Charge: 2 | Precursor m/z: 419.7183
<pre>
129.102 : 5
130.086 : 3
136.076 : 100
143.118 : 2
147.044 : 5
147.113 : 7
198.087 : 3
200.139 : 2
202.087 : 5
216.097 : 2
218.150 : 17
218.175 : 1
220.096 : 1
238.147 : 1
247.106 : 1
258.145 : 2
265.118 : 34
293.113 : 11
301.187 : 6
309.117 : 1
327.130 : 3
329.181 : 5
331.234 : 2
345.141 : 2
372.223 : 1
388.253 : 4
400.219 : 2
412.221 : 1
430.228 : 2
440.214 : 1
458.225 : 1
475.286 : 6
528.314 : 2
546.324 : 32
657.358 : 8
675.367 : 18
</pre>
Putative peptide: YEASGIAK, secure, 99%
Modifications: none
Formula: C37H59N9O13
Calculated monoisotopic mass: 837.4232 Da
Intensity explained: 89%
Protein match: Propionyl CoA carboxylase beta subunit (lpg1827, Q5ZUH1)
Location: 385-392
Identified fragments: 147.113 y1; 218.150 y2; 331.234 y3; 388.253 y4; 475.286 y5; 238.147 y5(2+); 546.324 y6; 675.367 y7; 293.113 b2; 129.102 y1-H2O; 130.086 y1-NH3; 200.139 y2-H2O; 528.314 y6-H2O; 657.358 y7-H2O; 329.181 y7-H2O(2+); 265.118 a2; 198.087 ASG-H2O internal; 216.097 ASG internal; 258.145 SGI internal; 345.141 EASG internal; 136.076 Imm-Y

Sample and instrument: Species in the dataset: Legionella pneumophila subsp. pneumophila and Legionella pneumophila subsp. pneumophila str. Philadelphia 1. The sample: strain: Philadelphia 1 (ATCC 33152); extract: StrepXT affinity purification, SDS-PAGE gel band. The proteins had been digested by trypsin. Data were collected on Orbitrap Exploris 240.